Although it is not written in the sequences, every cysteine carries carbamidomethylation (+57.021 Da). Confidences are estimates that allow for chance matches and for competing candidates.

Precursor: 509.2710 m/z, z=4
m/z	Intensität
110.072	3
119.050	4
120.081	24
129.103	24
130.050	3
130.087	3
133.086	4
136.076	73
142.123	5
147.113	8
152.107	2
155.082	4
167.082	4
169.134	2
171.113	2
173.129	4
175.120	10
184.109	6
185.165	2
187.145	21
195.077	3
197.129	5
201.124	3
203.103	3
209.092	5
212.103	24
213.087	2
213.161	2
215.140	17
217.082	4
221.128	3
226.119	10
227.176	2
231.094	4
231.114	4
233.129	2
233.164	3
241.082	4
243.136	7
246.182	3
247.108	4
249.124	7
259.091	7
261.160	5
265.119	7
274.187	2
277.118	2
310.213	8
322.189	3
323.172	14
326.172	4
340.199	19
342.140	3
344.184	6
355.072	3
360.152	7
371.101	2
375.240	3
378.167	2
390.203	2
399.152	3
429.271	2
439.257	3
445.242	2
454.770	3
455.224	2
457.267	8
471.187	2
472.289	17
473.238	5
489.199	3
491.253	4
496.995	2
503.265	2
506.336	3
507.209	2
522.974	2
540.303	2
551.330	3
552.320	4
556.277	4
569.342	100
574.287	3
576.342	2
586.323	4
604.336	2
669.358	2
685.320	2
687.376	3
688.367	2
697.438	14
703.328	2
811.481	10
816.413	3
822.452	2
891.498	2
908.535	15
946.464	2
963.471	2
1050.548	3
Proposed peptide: LTIEFTEEYPNKPPTVR
P(correct): 99%
Mods: none | Molecular formula: C93H144N22O29 | Calculated mass: 2033.0470 Da | Mass error: +3.9 ppm | Backbone bonds with an ion: 12 of 16 | Protein match: Ubiquitin-conjugating enzyme E2 A (UBE2A, P49459) | Position in protein: 55-71 | Organism: Homo sapiens
Ion assignments:
- 120.081: imm. F
- 136.076: imm. Y
- 173.129: internal TV-CO
- 175.120: y1
- 184.109: internal PN-CO
- 187.145: a2
- 197.129: b2-H2O
- 201.124: internal TV
- 212.103: internal PN
- 215.140: b2
- 221.128: internal FT-CO
- 231.114: internal FT-H2O
- 241.082: internal EE-H2O
- 243.136: internal IE
- 249.124: internal FT
- 259.091: internal EE
- 274.187: y2
- 277.118: internal EF
- 310.213: b3-H2O
- 326.172: internal TIE-H2O
- 340.199: internal PNK
- 344.184: internal TIE
- 375.240: y3
- 378.167: internal EFT
- 390.203: internal IEF
- 429.271: a4
- 439.257: b4-H2O
- 454.770: y8(2+)
- 457.267: b4
- 472.289: y4
- 491.253: internal TIEF
- 503.265: internal YPNK
- 507.209: internal EFTE
- 551.330: y5-H2O
- 552.320: y5-NH3
- 569.342: y5
- 576.342: a5
- 586.323: b5-H2O
- 604.336: b5
- 687.376: b6-H2O
- 697.438: y6
- 811.481: y7
- 816.413: b7-H2O
- 908.535: y8
- 963.471: b8

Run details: The biological source of the sample is Homo sapiens. Recorded for this sample: strain: HEK293T; material: cells; method: Q Exactive, data-dependent MS/MS. The digesting enzyme was trypsin. Fragmentation type: HCD.